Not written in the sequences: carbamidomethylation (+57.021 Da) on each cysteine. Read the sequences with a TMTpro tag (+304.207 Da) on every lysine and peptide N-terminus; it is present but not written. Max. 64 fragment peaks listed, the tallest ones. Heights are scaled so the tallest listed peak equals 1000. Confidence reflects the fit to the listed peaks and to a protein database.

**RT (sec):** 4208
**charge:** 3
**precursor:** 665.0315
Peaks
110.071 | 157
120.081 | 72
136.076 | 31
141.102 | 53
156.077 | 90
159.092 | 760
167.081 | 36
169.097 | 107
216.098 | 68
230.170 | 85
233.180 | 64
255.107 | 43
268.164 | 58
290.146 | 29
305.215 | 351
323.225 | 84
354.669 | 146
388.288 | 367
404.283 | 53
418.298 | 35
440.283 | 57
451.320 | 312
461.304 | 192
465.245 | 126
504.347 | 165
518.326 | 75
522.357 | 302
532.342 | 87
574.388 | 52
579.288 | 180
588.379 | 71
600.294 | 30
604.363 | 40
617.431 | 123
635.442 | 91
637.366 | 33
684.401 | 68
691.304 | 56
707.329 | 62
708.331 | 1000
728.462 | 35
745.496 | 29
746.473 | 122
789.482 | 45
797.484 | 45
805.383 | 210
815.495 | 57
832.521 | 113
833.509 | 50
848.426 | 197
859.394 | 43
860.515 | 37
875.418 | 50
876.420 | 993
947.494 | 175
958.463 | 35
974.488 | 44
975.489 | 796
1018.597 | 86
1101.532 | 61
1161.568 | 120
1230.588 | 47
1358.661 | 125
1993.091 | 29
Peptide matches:
1) CNEPAVWS(-18.01)QLAK, probability 0.85
2) something unlisted, probability 0.15
Modified residues: dehydration on S8 | Chemical formula: C77[13C]14H143N19[15N]4O24S | Calculated mass: 1992.0748 Da | Error: -1.1 ppm | Intensity explained: 73% | Backbone bonds with an ion: 11 of 11 | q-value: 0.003 | Protein's organism: Rattus norvegicus | Observed mass: 1992.073 Da | Order taken from the database: none
Assignments: int. PA-CO 141.102 | immonium W 159.092 | int. PA 169.097 | int. PAV 268.164 | tag ion 305.215 | y(1) 451.320 | b(1) 465.245 | y(2)-H2O 504.347 | y(2) 522.357 | b(2) 579.288 | y(3)-H2O 617.431 | y(3) 635.442 | b(3)-NH3 691.304 | b(3) 708.331 | y(4)-NH3 746.473 | b(4) 805.383 | y(5)-NH3 815.495 | y(5) 832.521 | a(5) 848.426 | b(5)-NH3 859.394 | b(5) 876.420 | a(6) 947.494 | b(6)-NH3 958.463 | b(6) 975.489 | y(6) 1018.597 | b(7) 1161.568 | b(8) 1230.588 | b(9) 1358.661 | parent 1993.091

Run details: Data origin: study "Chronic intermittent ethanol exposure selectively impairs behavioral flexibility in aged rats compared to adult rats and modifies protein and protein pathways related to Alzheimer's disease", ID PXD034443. The material is from Rattus norvegicus. Proteolysis was carried out with trypsin. Mass spectrometer: Q Exactive HF.